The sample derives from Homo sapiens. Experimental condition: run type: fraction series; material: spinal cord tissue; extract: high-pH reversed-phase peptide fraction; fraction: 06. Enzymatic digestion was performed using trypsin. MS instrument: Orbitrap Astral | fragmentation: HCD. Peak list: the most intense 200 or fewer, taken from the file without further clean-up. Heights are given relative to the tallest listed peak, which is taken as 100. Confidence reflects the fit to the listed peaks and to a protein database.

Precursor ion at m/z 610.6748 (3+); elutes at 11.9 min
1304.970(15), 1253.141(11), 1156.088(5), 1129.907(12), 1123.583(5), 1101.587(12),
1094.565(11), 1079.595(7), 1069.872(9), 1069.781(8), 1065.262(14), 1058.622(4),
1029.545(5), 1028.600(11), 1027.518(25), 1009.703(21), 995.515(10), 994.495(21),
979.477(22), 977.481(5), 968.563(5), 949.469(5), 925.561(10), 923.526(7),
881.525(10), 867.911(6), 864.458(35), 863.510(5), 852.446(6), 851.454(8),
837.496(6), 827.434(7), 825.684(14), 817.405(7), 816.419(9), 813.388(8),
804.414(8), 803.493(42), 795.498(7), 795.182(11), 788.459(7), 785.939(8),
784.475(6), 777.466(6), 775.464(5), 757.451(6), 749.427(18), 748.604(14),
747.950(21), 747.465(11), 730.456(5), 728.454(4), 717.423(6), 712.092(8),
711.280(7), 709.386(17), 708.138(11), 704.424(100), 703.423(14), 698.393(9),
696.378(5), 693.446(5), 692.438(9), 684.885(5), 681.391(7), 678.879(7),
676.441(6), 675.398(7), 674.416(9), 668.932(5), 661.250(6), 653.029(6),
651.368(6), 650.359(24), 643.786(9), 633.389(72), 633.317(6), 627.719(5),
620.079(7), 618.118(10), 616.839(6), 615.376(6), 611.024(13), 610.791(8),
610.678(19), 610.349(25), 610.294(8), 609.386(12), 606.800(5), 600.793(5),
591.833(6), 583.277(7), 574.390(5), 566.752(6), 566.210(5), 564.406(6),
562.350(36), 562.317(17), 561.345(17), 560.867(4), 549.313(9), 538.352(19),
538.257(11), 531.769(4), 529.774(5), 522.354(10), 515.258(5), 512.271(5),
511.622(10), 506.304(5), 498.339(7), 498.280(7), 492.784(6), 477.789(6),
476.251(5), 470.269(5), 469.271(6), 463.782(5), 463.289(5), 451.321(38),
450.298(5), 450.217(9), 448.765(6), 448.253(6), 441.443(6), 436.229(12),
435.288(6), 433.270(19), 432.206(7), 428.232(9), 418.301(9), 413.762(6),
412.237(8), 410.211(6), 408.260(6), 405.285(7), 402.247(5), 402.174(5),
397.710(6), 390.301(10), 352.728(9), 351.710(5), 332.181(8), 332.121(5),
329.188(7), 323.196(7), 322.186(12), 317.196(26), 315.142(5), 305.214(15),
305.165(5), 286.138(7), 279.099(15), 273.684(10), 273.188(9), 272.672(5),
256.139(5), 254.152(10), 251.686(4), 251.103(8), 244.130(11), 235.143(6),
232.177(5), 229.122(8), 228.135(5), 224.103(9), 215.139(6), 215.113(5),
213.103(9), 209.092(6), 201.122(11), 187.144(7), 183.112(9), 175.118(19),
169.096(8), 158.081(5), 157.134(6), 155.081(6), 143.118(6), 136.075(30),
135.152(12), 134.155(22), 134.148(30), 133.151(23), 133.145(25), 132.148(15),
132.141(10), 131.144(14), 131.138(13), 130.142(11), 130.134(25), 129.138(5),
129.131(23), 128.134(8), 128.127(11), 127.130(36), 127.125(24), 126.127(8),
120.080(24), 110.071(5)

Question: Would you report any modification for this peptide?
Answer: Yes - a TMTpro tag on the N-terminus.

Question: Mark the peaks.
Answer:
y1	175.118
y2	322.186
y3	436.229
y4	549.313
y5	650.359
y6	749.427
y7	864.458
y8	1027.518
b3	562.350
b4	633.389
b5	704.424
b6	803.493
b4-H2O	615.376
a2	435.288
int TLNF	476.251
imm(F)	120.080
imm(Y)	136.075
tag ion	305.214
reporter	126.127
reporter	127.125
reporter	127.130
reporter	128.127
reporter	128.134
reporter	129.131
reporter	129.138
reporter	130.134
reporter	130.142
reporter	131.138
reporter	131.144
reporter	132.141
reporter	132.148
reporter	133.145
reporter	133.151
reporter	134.148
reporter	134.155
reporter	135.152
y5 M+1	651.368

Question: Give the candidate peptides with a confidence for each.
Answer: (tmtpro)-GTVAAVYDVTLNFR
Certainty: very strong, 99%

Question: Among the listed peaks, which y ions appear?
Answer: y1, y2, y3, y4, y5, y6, y7 and y8.